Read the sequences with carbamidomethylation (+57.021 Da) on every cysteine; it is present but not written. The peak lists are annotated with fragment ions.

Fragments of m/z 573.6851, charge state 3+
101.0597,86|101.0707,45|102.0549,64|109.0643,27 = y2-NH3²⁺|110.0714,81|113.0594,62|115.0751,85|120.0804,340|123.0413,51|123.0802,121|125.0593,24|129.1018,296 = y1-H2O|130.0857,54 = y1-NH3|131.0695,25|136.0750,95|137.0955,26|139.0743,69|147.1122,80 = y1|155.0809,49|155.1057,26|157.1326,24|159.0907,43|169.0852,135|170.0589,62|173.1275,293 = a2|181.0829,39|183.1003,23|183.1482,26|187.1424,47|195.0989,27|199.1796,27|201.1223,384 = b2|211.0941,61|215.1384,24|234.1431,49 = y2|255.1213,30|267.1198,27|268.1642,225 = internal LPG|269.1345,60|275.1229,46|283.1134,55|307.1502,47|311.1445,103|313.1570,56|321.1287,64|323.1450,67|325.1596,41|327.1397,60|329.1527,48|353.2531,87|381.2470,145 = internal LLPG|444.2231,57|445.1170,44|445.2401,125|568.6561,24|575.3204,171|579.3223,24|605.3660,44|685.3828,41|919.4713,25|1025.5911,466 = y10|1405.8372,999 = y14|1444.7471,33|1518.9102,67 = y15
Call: SLLPGLLPGPADKLISK [90%]
Precursor error: -0.4 ppm; Intensity explained: 49%; Bond coverage: 5 of 16; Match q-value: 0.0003; From protein: Enhancer of mRNA-decapping protein 4 (Edc4, Q3UJB9); Location: 683-699; Protein's organism: Mus musculus; Measured neutral mass: 1718.033 Da; Residues the ladder does not order: S1-L2, P4-L7, P8-I15

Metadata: Species in the dataset: Homo sapiens and Mus musculus. Recorded for this sample: method: HCD, Orbitrap MS/MS peak list (MaxQuant). Digestion of the proteins employed trypsin. The peak lists were processed by MaxQuant, which moves fragments of known charge to their 1+ m/z.